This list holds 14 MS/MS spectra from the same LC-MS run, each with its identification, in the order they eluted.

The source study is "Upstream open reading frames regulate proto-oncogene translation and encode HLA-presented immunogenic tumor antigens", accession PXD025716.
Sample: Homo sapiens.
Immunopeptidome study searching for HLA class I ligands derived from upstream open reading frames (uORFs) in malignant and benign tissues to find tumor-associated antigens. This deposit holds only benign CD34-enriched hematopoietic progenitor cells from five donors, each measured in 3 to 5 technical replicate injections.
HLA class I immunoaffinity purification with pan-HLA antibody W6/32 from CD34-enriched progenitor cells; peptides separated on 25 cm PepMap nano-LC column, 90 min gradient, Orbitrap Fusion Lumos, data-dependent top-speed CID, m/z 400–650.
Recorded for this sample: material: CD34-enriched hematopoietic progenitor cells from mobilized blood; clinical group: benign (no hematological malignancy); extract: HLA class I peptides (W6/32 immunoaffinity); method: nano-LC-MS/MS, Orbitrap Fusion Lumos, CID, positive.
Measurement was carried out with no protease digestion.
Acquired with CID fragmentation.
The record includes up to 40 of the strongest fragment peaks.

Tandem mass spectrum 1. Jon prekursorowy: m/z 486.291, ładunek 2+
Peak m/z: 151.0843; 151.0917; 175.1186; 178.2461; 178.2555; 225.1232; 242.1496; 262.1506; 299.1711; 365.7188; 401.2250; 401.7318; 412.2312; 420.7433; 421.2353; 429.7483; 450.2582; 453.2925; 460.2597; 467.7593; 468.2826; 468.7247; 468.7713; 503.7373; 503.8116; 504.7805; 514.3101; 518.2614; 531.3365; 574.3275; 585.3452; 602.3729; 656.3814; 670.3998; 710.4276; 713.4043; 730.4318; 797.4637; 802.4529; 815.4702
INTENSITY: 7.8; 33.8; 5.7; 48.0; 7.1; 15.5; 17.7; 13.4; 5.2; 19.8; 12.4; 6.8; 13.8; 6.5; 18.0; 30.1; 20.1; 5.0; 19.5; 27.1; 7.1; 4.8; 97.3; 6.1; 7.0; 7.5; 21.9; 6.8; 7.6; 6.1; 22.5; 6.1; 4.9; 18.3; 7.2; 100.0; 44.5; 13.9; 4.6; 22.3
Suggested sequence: LQGAALRSR
Match confidence: 99%
Labelled peaks: 713.4043 y7-NH3+, 730.4318 y7+, 429.7483 y8++, 585.3452 y5-NH3+, 514.3101 y4-NH3+, 365.7188 y7++, 421.2353 y8-NH3++, 242.1496 b2+, 225.1232 b2-NH3+, 797.4637 b8+, 262.1506 y2+, 401.2250 y3-NH3+, 531.3365 y4+, 710.4276 b7+, 420.7433 y8-H2O++, 602.3729 y5+, 175.1186 y1+, 299.1711 b3+, 656.3814 y6-NH3+

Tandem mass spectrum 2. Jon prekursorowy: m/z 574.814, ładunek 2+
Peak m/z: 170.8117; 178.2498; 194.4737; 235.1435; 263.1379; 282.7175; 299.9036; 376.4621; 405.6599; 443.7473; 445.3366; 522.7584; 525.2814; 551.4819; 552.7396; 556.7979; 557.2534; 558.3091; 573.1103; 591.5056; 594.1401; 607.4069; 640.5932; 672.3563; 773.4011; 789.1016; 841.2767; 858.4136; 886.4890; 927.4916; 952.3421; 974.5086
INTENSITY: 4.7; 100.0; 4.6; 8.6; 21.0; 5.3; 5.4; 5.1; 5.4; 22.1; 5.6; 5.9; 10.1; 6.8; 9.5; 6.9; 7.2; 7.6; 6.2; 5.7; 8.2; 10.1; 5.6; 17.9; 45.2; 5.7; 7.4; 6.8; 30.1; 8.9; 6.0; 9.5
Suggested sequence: VYITNFHVR
Match confidence: 99%
Labelled peaks: 773.4011 y6+, 886.4890 y7+, 443.7473 y7++, 263.1379 b2+, 672.3563 y5+, 525.2814 y8++, 974.5086 b8+, 235.1435 a2+, 558.3091 y4+, 858.4136 b7-NH3+

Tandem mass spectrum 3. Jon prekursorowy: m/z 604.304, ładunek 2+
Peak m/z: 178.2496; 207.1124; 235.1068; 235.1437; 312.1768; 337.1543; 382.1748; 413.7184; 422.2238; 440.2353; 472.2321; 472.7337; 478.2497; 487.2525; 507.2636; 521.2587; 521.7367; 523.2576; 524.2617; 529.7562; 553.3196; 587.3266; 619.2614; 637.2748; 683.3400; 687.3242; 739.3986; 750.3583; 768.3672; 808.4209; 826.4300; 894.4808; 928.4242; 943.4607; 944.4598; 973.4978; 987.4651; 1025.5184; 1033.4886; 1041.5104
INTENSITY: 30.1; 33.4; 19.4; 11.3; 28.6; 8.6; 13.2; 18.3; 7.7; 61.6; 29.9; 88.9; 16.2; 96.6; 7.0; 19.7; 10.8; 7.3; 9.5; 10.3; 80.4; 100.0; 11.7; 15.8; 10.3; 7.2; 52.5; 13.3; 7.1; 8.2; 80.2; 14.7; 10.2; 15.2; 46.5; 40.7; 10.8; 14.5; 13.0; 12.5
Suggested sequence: SFFSWIQHR
Match confidence: 99%
Labelled peaks: 487.2525 y7++, 553.3196 y4+, 826.4300 y6+, 440.2353 y3+, 739.3986 y5+, 973.4978 y7+, 207.1124 a2+, 312.1768 y2+, 235.1068 b2+, 413.7184 y6++, 478.2497 y7-H2O++, 637.2748 b5-H2O+, 750.3583 b6-H2O+, 382.1748 b3+, 1033.4886 b8+, 808.4209 y6-H2O+, 422.2238 y3-H2O+, 768.3672 b6+

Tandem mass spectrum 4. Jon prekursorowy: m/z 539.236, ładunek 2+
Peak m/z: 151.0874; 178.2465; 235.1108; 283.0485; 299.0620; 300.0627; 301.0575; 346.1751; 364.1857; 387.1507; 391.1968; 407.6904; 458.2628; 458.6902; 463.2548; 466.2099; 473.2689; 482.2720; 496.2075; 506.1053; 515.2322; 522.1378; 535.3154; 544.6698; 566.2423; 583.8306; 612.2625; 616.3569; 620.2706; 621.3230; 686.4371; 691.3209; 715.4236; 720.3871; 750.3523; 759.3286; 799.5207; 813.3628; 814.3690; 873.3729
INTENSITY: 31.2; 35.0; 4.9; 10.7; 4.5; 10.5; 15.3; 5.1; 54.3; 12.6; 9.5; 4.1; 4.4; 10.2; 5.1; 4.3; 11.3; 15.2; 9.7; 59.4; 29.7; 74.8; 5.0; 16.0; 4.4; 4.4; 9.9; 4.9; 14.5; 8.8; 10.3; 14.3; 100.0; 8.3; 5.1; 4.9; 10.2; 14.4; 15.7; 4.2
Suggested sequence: QEEPGAFNW
Match confidence: 90%
Labelled peaks: 691.3209 y6+, 387.1507 b3+, 612.2625 b6+, 759.3286 b7+, 466.2099 y3+, 873.3729 b8+
Another precursor seems to contribute: RFVNVVPTF/2 at m/z 539.81, with 364.1857 y3+, 463.2548 y4+, 616.3569 b5+, 715.4236 b6+

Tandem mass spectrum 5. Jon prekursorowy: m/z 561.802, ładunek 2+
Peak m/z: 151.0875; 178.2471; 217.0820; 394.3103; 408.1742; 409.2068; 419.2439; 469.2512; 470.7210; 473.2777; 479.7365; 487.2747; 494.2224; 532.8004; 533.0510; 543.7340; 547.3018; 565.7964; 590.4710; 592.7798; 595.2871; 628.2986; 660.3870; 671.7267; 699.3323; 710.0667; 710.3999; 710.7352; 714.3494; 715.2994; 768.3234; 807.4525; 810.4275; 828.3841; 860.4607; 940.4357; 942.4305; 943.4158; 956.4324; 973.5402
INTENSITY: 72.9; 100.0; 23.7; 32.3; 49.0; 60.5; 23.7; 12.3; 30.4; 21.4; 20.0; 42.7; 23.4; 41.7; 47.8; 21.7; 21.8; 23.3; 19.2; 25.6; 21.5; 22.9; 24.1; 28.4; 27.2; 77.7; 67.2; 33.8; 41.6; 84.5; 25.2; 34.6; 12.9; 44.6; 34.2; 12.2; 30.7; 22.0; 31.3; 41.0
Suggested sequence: SEVFLQRLM
Match confidence: 99%
Labelled peaks: 487.2747 b8++, 973.5402 b8+, 807.4525 y6+, 860.4607 b7+, 660.3870 y5+, 217.0820 b2+, 419.2439 y3+, 547.3018 y4+

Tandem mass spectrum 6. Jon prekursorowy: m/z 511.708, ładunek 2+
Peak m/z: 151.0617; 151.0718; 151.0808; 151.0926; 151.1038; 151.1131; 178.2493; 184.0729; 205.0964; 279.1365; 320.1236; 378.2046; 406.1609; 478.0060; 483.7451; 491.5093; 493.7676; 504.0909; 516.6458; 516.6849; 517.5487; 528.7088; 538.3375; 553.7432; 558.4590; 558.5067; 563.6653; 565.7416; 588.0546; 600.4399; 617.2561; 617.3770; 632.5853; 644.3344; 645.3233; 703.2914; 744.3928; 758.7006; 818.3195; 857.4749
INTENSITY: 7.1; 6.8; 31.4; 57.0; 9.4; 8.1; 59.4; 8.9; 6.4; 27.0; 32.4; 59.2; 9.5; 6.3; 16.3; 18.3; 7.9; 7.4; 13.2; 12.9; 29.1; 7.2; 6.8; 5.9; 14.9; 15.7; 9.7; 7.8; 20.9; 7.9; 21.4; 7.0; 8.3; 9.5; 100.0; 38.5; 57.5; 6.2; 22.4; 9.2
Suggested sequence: EEFPAEDW
Match confidence: 90%
Labelled peaks: 703.2914 b6+, 320.1236 y2+, 818.3195 b7+, 617.2561 y5+, 406.1609 b3+, 205.0964 y1+

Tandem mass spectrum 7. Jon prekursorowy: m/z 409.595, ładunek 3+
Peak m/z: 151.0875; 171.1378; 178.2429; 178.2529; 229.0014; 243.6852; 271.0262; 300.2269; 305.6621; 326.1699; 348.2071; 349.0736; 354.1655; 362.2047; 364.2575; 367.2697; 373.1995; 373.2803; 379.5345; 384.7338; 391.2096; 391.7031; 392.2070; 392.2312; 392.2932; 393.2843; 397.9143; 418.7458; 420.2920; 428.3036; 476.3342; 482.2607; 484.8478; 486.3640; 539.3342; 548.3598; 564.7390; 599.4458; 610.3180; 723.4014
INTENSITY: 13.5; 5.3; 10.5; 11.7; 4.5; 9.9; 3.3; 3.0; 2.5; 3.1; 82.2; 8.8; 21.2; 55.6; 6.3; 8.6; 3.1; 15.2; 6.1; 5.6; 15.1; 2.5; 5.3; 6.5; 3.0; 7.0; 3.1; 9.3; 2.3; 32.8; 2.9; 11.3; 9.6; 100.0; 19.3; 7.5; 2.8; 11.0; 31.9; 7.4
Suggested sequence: EELKQIIKLL
Match confidence: 99%
Labelled peaks: 486.3640 y4+, 362.2047 b6-H2O++, 428.3036 y7++, 610.3180 b5-H2O+, 354.1655 b3-H2O+, 539.3342 b9-H2O++, 373.2803 y3+, 482.2607 b4-H2O+, 599.4458 y5+, 243.6852 y4++, 484.8478 y8++, 418.7458 b7-H2O++, 723.4014 b6-H2O+, 364.2575 y6++, 300.2269 y5++, 476.3342 y8-NH3++, 305.6621 b5-H2O++

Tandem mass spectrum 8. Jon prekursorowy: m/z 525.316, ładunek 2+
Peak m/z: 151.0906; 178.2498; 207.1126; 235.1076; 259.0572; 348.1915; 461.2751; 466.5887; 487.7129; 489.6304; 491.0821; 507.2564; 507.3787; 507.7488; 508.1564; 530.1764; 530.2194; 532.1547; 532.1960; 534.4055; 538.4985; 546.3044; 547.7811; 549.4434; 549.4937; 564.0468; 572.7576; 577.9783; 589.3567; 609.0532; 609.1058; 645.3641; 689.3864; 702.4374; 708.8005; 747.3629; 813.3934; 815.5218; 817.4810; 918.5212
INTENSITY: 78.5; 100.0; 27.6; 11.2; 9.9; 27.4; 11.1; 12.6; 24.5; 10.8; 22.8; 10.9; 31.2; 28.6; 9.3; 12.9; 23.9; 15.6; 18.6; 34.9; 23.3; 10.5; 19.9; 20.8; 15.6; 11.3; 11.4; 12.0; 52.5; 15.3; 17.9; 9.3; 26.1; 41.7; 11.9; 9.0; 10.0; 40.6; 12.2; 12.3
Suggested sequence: AYLIDIKTI
Match confidence: 99%
Labelled peaks: 589.3567 y5+, 702.4374 y6+, 815.5218 y7+, 207.1126 a2+, 348.1915 b3+, 689.3864 b6+, 918.5212 b8+, 817.4810 b7+, 235.1076 b2+, 461.2751 b4+

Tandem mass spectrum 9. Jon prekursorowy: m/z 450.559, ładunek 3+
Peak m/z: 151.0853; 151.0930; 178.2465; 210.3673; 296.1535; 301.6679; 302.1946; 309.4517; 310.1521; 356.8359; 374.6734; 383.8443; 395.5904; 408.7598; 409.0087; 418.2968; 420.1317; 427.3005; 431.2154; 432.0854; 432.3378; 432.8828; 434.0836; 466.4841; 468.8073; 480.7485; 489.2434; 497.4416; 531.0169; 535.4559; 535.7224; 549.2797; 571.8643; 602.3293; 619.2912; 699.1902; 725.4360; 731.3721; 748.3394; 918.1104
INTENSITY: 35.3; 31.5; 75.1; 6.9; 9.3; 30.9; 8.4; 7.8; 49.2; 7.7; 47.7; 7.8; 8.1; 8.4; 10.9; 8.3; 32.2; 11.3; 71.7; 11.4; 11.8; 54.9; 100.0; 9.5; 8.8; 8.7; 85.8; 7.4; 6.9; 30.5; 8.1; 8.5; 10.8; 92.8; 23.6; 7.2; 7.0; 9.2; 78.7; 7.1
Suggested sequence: REFWEIVHSF
Match confidence: 99%
Labelled peaks: 602.3293 y5+, 489.2434 y4+, 748.3394 b5+, 431.2154 b6++, 310.1521 b4++, 374.6734 b5++, 301.6679 y5++, 619.2912 b4+, 731.3721 y6+, 480.7485 b7++, 549.2797 b8++

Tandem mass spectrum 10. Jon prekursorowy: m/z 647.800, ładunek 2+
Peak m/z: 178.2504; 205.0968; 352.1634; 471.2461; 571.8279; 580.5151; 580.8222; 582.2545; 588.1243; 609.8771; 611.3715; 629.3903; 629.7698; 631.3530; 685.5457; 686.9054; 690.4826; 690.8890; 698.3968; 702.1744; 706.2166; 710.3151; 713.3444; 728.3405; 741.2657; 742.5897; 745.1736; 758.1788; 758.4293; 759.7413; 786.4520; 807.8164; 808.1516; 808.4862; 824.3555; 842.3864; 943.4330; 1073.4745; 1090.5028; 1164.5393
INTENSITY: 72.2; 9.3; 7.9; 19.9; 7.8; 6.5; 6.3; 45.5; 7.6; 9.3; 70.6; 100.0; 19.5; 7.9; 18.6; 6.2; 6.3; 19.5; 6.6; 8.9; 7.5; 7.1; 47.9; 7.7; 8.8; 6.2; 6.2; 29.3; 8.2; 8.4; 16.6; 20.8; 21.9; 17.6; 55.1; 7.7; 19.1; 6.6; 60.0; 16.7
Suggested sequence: EEVINQETFW
Match confidence: 99%
Labelled peaks: 1090.5028 b9+, 824.3555 y6+, 713.3444 b6+, 582.2545 y4+, 471.2461 b4+, 943.4330 b8+, 205.0968 y1+, 352.1634 y2+, 842.3864 b7+, 710.3151 y5+, 1073.4745 b9-NH3+

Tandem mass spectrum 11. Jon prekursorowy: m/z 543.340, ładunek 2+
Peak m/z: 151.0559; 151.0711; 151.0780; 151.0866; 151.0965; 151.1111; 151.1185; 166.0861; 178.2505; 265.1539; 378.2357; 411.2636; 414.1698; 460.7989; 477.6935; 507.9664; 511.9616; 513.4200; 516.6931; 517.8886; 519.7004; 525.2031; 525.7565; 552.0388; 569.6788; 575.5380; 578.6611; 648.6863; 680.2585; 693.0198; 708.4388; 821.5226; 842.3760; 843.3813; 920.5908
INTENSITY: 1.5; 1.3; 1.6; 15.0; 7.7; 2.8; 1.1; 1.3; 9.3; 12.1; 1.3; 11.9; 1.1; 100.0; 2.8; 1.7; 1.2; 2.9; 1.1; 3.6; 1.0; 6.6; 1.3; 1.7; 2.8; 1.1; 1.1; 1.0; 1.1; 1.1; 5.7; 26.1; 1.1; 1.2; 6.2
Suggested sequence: RAPARRLVF
Match confidence: 85%
Labelled peaks: 460.7989 b8++, 821.5226 b7+, 265.1539 y2+, 411.2636 b7++, 920.5908 b8+, 708.4388 b6+, 166.0861 y1+, 378.2357 y3+

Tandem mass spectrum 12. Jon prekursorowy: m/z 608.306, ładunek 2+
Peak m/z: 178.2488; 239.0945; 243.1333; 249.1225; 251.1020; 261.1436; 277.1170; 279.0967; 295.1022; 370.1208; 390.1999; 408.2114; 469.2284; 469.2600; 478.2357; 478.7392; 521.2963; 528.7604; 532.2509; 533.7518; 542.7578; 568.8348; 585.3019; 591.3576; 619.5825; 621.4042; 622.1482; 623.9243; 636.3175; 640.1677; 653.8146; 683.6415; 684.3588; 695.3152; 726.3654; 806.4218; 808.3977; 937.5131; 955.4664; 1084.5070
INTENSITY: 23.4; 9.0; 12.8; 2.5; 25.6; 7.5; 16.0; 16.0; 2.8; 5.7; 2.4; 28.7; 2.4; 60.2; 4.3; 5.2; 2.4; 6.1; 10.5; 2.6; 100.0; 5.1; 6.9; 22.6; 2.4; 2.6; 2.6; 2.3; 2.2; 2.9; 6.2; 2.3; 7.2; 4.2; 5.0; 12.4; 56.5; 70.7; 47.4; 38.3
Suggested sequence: DYPRYLFEI
Match confidence: 99%
Labelled peaks: 542.7578 b8++, 937.5131 y7+, 469.2600 y7++, 808.3977 b6+, 955.4664 b7+, 1084.5070 b8+, 408.2114 y3+, 251.1020 a2+, 277.1170 int FE, 279.0967 b2+, 243.1333 y2-H2O+, 806.4218 int PRYLFE, 532.2509 b4+, 261.1436 y2+, 684.3588 y5+, 478.7392 b7++ 13C, 478.2357 b7++, 695.3152 b5+, 533.7518 b8-H2O++, 249.1225 int FE-CO, 521.2963 y4+, 469.2284 b7-H2O++, 390.1999 y3-H2O+

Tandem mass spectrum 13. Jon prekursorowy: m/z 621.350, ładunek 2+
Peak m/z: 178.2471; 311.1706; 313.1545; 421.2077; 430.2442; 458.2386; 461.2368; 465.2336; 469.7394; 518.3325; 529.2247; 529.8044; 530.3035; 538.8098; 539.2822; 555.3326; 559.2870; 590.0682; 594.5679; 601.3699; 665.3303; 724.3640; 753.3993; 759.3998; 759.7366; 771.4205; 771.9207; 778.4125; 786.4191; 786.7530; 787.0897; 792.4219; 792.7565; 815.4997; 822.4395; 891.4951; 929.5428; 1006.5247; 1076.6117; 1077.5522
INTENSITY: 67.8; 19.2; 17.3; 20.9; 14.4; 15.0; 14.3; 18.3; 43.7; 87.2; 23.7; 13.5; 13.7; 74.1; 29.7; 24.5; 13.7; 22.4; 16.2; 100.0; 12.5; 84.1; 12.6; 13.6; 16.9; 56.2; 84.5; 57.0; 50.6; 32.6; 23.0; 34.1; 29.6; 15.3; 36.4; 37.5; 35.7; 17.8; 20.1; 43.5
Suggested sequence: KYLLTPVNFF
Match confidence: 90%
Labelled peaks: 601.3699 b5-H2O+, 518.3325 b4+, 724.3640 y6+, 538.8098 b9++, 929.5428 b8+, 1076.6117 b9+, 311.1706 int PVN, 313.1545 y2+, 815.4997 b7+, 458.2386 int PVNF, 530.3035 b9-H2O++ 13C, 529.8044 b9-H2O++

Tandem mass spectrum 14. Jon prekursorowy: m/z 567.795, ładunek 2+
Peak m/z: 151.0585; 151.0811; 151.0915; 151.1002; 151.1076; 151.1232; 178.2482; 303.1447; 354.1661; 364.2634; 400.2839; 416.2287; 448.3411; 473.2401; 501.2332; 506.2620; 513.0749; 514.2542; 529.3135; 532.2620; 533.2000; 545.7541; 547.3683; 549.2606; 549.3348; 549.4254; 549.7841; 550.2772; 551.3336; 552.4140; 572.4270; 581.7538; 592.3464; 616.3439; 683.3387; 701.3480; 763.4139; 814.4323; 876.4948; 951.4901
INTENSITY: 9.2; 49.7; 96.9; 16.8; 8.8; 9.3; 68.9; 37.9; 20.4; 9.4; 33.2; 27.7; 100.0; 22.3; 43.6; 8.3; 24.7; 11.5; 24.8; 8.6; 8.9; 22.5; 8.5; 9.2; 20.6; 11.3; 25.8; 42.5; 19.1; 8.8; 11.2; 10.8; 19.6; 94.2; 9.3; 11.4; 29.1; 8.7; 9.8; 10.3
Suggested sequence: EELFSLLHF
Match confidence: 99%
Labelled peaks: 616.3439 y5+, 501.2332 b4-H2O+, 303.1447 y2+, 763.4139 y6+, 416.2287 y3+, 529.3135 y4+, 354.1661 b3-H2O+, 701.3480 b6-H2O+, 951.4901 b8-H2O+, 876.4948 y7+, 814.4323 b7-H2O+